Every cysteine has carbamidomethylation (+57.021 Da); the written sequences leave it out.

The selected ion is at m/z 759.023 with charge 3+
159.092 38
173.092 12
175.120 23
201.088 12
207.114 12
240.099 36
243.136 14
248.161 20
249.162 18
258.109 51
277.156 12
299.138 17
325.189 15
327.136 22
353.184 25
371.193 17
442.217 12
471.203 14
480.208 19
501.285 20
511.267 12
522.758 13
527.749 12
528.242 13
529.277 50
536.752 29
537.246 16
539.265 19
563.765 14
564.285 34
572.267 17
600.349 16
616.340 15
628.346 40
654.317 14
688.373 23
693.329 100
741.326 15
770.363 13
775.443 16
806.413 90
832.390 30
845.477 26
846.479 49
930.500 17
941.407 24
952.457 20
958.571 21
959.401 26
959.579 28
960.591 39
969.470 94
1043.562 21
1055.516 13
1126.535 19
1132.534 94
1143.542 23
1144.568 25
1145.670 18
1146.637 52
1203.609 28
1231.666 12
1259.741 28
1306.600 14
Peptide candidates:
#1 EAGSQKDENLAYYIENQFR (0.99)
Mods: none; Formula: C99H147N27O35; Monoisotopic mass: 2274.0553 Da; Intensity explained: 49%; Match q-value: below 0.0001; Neutral mass: 2274.047 Da; Order not shown by the fragments: E1-A2, S4-N9, N16-F18
Peak assignments: y1 +R = 175.120; y4 +NQF = 564.285; y5 +E = 693.329; y6 +I = 806.413; y7 +Y = 969.470; y8 +Y = 1132.534; b2 +EA = 201.088; b3 +G = 258.109; b9 = 959.401; b9^2 = 480.208; b10^2 +L = 536.752; b11 +A = 1143.542; b11^2 = 572.267; b12 +Y = 1306.600; y7-NH3 = 952.457; b3-H2O = 240.099; b4-H2O = 327.136; b9-H2O = 941.407; b9-H2O^2 = 471.203; b10-H2O^2 = 527.749; b10-NH3^2 = 528.242; b11-NH3^2 = 563.765; a2 = 173.092; int(IE) = 243.136; int(YI-CO) = 249.162; int(YI) = 277.156

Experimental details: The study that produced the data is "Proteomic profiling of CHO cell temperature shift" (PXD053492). The sample material stems from Cricetulus griseus. The study asks how lowering culture temperature changes the proteome of a monoclonal antibody-producing CHO-K1 cell line. Shake-flask cultures were grown at 37 °C, and after 48 h some flasks were shifted to 31 °C while the others stayed at 37 °C. Cells were sampled for label-free LC-MS/MS proteomics. The sample: strain: CHO-K1 (monoclonal antibody producing); material: cells; medium: SFM-II; treatment: temperature shift to 31 °C. Digested with trypsin. Recorded with HCD fragmentation (instrument: Orbitrap Eclipse).